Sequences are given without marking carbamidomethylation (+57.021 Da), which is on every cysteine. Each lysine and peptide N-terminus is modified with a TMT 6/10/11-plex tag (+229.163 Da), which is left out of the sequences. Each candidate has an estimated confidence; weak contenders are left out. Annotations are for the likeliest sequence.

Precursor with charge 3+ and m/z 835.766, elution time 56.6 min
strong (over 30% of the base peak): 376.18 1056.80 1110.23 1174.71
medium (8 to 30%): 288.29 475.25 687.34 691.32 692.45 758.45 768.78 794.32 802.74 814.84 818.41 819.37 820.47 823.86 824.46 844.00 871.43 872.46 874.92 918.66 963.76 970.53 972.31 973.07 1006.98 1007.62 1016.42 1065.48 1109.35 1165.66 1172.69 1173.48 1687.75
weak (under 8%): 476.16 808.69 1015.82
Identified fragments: 376.18 [y(1)+ +K] | 475.25 [y(2)+ +V] | 691.32 [y(4)+ +ES] | 819.37 [y(5)+ +Q] | 918.66 [y(6)+ +V] | 874.92 [y(14)++] | 758.45 [b(4)+] | 871.43 [b(5)+ +L] | 1172.69 [b(8)+ +DGE] | 794.32 [b(12)++] | 844.00 [b(13)++ +V] | 972.31 [b(15)++ +QE] | 1065.48 [b(17)++ +SV] | 808.69 [y(13)-H2O++] | 963.76 [b(15)-H2O++] | 1006.98 [b(16)-H2O++] | 1056.80 [b(17)-H2O++]
Shortlist:
1) NIDWLDGEGN(deam)DQVQESVK - tentative, 40%
2) NIDWLDGEGNDQ(deam)VQESVK - doubtful, 25%
3) N(deam)IDWLDGEGNDQVQESVK - doubtful, 10%
Too few site-determining ions to place the modification firmly.

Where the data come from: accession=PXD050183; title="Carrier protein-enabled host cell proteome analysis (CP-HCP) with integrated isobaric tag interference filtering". The sample derives from Escherichia coli. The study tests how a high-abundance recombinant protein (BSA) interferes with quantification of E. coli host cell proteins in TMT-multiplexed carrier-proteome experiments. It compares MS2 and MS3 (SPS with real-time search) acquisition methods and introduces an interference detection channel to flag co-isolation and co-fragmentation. The sample: strain: DH5-alpha; material: cell lysate digest; medium: LB broth. Protease used: trypsin. The fragmentation method was CID, and the measurements were made on Orbitrap Fusion. The fragment scans are low resolution (about ±0.5 m/z).